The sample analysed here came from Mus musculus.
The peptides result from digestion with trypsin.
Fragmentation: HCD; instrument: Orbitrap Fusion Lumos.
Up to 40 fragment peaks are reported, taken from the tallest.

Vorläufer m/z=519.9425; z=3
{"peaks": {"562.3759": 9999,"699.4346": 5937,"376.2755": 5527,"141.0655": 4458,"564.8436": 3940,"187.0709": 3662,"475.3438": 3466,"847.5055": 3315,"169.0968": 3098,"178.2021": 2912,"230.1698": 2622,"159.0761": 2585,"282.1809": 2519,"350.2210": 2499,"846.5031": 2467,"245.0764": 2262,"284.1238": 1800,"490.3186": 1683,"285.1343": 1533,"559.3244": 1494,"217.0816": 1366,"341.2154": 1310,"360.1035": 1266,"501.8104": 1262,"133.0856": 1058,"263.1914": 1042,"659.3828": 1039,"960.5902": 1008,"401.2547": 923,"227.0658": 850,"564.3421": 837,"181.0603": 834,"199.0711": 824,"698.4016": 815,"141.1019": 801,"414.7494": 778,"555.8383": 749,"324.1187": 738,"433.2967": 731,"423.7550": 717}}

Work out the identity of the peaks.
y(1) (376.2755) | y(2) (475.3438) | y(3) (562.3759) | y(4) (699.4346) | y(4)^2 (350.2210) | y(5) (846.5031) | y(5)^2 (423.7550) | y(8)^2 (564.3421) | b(2) (187.0709) | y(4)-H2O^2 (341.2154) | y(5)-H2O^2 (414.7494) | a(2) (159.0761) | int(PA-CO) (141.1019) | int(PA) (169.0968) | int(DE-CO) (217.0816) | int(DE-H2O) (227.0658) | int(DE) (245.0764) | int(PAL) (282.1809) | int(DPA) (284.1238) | int(FH) (285.1343) | int(DED) (360.1035) | tag ion (230.1698)

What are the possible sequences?
1. ADEDPALFHSVK[+229.1629] (almost certain)

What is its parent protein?
Phosphatidylinositol transfer protein beta isoform (Pitpnb, P53811), residues 156 to 167.

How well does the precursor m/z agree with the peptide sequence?
The expected m/z is 519.9419, making the error +1.2 ppm.